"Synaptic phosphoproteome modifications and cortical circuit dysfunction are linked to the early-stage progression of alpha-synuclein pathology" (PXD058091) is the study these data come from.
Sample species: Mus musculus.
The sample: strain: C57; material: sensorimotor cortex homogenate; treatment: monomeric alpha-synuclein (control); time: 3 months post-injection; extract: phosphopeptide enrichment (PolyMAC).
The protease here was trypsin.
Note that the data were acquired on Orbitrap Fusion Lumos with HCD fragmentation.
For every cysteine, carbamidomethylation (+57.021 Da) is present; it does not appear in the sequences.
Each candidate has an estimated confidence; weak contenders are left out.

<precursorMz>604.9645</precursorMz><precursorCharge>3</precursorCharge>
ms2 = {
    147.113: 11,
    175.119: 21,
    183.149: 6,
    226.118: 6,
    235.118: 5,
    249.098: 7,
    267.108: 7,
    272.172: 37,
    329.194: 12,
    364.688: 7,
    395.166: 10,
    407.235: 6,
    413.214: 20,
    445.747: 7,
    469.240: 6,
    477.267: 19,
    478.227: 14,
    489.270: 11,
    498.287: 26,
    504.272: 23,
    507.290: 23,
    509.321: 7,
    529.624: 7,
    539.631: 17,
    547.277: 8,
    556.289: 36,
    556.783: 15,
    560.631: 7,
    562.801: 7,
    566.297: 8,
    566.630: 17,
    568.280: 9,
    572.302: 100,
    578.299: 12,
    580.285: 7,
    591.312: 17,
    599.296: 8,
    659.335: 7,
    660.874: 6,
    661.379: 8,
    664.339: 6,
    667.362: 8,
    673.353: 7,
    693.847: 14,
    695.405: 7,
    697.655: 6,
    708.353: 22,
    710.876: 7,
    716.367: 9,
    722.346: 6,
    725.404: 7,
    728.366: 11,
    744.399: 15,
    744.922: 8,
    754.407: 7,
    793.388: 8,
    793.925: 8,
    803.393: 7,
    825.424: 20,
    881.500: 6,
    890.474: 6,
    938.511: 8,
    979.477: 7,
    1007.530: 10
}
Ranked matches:
1) (+42.01)-SHQGKKS(+79.97)IPHITSDR	0.99
Elemental formula: C73H122N25O27P
Intensity explained: 42%
Species: Mus musculus
Precursor neutral mass: 1811.872 Da
Annotated peaks: 175.119 -> y1; 235.118 -> PH internal; 249.098 -> b2-H2O; 267.108 -> b2; 364.688 -> y6^2; 395.166 -> b3; 413.214 -> y7^2; 445.747 -> b8-H3PO4^2; 478.227 -> y4; 504.272 -> y9-H3PO4^2; 562.801 -> b10-H3PO4^2; 572.302 -> prec-H3PO4^3; 580.285 -> b5; 591.312 -> y5; 599.296 -> prec-NH3^3; 659.335 -> b11-H2O^2; 660.874 -> y12-H3PO4^2; 661.379 -> y12-H3PO4^2 iso1; 728.366 -> y6; 825.424 -> y7; 890.474 -> b8-H3PO4; 938.511 -> y8; 1007.530 -> y9-H3PO4